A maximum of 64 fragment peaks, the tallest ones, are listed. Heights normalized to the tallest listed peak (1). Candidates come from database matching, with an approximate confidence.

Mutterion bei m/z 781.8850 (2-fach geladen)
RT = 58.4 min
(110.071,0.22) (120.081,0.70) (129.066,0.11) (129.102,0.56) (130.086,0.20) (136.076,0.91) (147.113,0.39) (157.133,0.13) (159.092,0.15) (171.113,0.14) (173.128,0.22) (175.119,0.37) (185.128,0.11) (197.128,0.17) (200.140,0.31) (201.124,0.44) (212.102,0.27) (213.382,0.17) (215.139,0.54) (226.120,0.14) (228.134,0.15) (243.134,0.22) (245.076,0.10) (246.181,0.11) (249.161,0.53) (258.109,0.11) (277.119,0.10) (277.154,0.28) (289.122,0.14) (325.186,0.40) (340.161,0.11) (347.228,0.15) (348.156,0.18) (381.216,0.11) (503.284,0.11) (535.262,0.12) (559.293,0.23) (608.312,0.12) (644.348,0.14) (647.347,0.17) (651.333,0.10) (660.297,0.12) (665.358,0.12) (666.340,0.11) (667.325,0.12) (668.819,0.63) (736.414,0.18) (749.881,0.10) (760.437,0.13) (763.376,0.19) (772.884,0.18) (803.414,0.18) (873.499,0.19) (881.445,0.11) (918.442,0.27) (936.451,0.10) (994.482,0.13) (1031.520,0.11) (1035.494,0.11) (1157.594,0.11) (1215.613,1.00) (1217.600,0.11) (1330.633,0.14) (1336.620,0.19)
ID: SIM(ox)PSLDMLGVNNR, 0.85 or SIM(ox)PSIDMLGVNNR, 0.15
These differ only by I and L, which have the same mass.
Modifications: oxidation on M3 | Calculated monoisotopic mass: 1561.7592 Da | Matched intensity: 23% | Precursor neutral mass: 1561.755 Da
Peak identities for the leading candidate: 173.128 (a2), 175.119 (y1), 201.124 (b2), 348.156 (b3), 559.293 (y5), 608.312 (y11 2+), 749.881 (p-CH4SO 2+), 772.884 (p-H2O 2+), 803.414 (y7), 918.442 (y8), 1031.520 (y9), 1215.613 (y11)

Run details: The biological source of the sample is Maribacter sp. MAR_2009_72. Conditions of this sample: strain: MAR_2009_72 (DSM 29384); material: cells; medium: HaHa_100V with 0.3 g/L casamino acids; treatment: galactose; dose: 2 g/L; time: harvest at OD600 0.25. Peptides were produced with trypsin as the protease. Fragmentation: HCD; instrument: Q Exactive HF.